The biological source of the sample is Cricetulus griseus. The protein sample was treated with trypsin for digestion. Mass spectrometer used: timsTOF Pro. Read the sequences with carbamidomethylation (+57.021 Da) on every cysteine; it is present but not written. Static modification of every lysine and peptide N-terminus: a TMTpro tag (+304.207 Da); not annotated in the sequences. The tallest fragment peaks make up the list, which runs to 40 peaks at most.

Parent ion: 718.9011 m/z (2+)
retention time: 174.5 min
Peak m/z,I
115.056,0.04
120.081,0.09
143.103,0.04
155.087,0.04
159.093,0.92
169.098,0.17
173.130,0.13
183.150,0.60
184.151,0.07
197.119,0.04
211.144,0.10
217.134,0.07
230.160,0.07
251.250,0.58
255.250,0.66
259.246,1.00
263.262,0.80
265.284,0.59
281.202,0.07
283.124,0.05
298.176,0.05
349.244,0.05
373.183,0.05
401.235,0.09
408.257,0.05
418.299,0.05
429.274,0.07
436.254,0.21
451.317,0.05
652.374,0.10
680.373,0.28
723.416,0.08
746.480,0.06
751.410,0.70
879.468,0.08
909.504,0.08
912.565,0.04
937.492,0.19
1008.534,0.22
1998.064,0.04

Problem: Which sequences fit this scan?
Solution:
1) MPFAWAPISL, probability 0.99

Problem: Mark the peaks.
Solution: y4+ (429.274) | b1+ (436.254) | b3+ (680.373) | b4+ (751.410) | b5+ (937.492) | b6+ (1008.534) | a1+ (408.257) | a3+ (652.374) | a4+ (723.416) | int. PIS (298.176) | immonium F (120.081) | immonium W (159.093)